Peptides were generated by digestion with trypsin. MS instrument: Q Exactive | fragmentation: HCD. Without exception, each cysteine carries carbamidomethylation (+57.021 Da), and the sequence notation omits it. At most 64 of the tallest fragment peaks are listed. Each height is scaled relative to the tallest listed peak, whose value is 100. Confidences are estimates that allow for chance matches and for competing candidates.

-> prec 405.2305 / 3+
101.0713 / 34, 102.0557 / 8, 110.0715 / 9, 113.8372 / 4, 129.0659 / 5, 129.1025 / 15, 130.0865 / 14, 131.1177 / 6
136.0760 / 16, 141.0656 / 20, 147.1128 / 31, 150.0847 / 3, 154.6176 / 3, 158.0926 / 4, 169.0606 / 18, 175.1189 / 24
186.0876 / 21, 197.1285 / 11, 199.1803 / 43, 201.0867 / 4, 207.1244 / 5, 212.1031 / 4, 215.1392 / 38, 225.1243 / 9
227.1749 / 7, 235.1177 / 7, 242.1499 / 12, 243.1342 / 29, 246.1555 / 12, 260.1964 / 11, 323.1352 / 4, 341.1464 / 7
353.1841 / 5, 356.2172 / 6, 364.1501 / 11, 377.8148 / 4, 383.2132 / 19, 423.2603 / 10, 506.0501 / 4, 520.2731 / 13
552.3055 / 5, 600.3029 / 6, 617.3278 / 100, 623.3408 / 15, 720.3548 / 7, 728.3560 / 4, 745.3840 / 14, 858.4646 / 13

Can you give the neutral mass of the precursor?
1212.670 Da, which is the difference m/z − 1.00728 multiplied by 3.

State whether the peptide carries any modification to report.
None.

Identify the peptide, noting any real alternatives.
ILEIQPHHAR
Certainty: very high, 99%

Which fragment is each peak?
mz,ion
101.0713,immonium Q
102.0557,immonium E
110.0715,immonium H
158.0926,y1-NH3
175.1189,y1
199.1803,a2
207.1244,internal-PH-CO
215.1392,internal-LE-CO
225.1243,internal-LE-H2O
227.1749,b2
235.1177,internal-PH
242.1499,internal-IQ
243.1342,internal-LE
246.1555,y2
356.2172,b3
383.2132,y3
520.2731,y4
600.3029,y5-NH3
617.3278,y5
728.3560,y6-NH3
745.3840,y6
858.4646,y7

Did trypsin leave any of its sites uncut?
Missed cleavages: none.

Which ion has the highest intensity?
The peak at m/z 617.3278 belongs to y5, i.e. the last 5 residues (PHHAR), charge 1+.

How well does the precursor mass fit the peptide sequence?
The computed m/z is 405.2315; the error is therefore -2.5 ppm.

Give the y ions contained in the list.
y1, y2, y3, y4, y5, y6 and y7.